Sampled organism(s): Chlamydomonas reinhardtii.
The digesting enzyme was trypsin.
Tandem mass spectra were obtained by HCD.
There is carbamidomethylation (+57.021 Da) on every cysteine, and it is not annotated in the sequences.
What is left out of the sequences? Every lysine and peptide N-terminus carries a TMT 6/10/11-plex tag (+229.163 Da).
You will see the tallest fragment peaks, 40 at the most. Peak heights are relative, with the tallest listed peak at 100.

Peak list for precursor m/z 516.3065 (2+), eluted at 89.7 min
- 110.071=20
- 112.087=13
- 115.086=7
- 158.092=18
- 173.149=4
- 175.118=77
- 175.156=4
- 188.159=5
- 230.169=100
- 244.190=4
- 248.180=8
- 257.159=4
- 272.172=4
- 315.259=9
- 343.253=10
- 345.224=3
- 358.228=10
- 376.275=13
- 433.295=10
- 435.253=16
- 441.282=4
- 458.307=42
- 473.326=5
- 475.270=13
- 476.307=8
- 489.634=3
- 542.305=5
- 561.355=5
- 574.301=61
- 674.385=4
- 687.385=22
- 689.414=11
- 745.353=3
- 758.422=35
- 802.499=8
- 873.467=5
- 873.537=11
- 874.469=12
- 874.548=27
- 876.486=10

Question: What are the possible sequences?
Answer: QTDIAVR (98%)

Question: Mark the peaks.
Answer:
mz,ion
112.087,imm. R-NH3
158.092,y1-NH3
175.118,y1
230.169,intact tag
257.159,y2-NH3
345.224,y3
358.228,b1
441.282,y4-NH3
458.307,y4
574.301,b3
674.385,y6
687.385,b4
758.422,b5

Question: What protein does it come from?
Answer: Flagellar associated protein (CHLRE_05g245701v5, A0A2K3DS96), residues 648 to 654.

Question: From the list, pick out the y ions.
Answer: y1, y3, y4 and y6.

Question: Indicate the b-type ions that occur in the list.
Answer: b1, b3, b4 and b5.

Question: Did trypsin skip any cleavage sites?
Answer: The peptide contains none.